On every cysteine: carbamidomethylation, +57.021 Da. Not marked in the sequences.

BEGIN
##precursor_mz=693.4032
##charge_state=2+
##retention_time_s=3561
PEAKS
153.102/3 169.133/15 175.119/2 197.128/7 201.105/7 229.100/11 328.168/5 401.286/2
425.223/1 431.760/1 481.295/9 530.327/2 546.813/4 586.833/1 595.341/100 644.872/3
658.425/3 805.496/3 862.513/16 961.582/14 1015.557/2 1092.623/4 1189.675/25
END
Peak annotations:
* 175.119 = y1
* 401.286 = y3
* 530.327 = y4
* 658.425 = y5
* 805.496 = y6
* 862.513 = y7
* 431.760 = y7^2
* 961.582 = y8
* 481.295 = y8^2
* 1092.623 = y9
* 546.813 = y9^2
* 1189.675 = y10
* 595.341 = y10^2
* 644.872 = y11^2
* 197.128 = b2
* 425.223 = b4
* 586.833 = y10-17^2
* 169.133 = a2
* 201.105 = PM-28 internal
* 229.100 = PM internal
* 328.168 = VPM internal
Top hit: PVPMVGFKELLR
Probability correct: 99%
Mods: none
Precursor error: +1.3 ppm
Intensity explained: 98%
Protein: Nucleoporin p54 (NUP54, Q7Z3B4)
Position in protein: 324-335
Taxon: Homo sapiens
Measured neutral mass: 1384.792 Da
Order not shown by the fragments: none

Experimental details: Sample source (organism): Homo sapiens. The peptide ions were fragmented by HCD.